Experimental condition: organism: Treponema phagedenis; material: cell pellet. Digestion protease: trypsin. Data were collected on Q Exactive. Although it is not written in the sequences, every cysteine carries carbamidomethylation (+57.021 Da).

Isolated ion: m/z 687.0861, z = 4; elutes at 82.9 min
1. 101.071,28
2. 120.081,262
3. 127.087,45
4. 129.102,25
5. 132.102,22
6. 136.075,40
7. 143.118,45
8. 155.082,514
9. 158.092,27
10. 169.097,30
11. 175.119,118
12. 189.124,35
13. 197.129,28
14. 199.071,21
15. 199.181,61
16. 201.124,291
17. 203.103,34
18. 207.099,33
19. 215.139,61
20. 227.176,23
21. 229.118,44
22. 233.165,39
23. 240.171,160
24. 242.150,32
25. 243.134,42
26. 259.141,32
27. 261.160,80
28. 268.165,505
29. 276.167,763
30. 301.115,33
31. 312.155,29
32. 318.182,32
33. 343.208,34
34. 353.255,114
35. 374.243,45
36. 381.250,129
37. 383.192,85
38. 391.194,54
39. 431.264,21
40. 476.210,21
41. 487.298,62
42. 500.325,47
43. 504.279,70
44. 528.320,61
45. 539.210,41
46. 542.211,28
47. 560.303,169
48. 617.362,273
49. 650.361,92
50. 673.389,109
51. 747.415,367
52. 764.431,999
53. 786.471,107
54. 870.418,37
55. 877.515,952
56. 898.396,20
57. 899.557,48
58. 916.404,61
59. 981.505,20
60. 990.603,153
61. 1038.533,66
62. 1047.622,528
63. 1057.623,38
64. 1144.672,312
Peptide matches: {"QILEDAMDFALGGTGSTGSFPYGAALR": 0.90}
Molecular formula: C121H185N31O40S | Error: +1.4 ppm | Backbone bonds with an ion: 8 of 26 | Residues whose order the peaks leave open: Q1-I2, L3-D8, F9-T17, S19-F20, G23-L26
What each peak is: 101.071: a1, 120.081: immonium F, 136.075: immonium Y, 158.092: y1-NH3, 175.119: y1, 242.150: b2, 487.298: y5, 650.361: y6, 747.415: y7, 898.396: b8-H2O, 916.404: b8, 981.505: y9, 1038.533: y10
Probably co-isolated: DLPGIIFIIDTR, 2+, precursor 686.90. Ions: 229.118: b2, 276.167: y2, 383.192: b4, 391.194: y3, 504.279: y4, 617.362: y5, 764.431: y6, 877.515: y7, 1047.622: y9, 1144.672: y10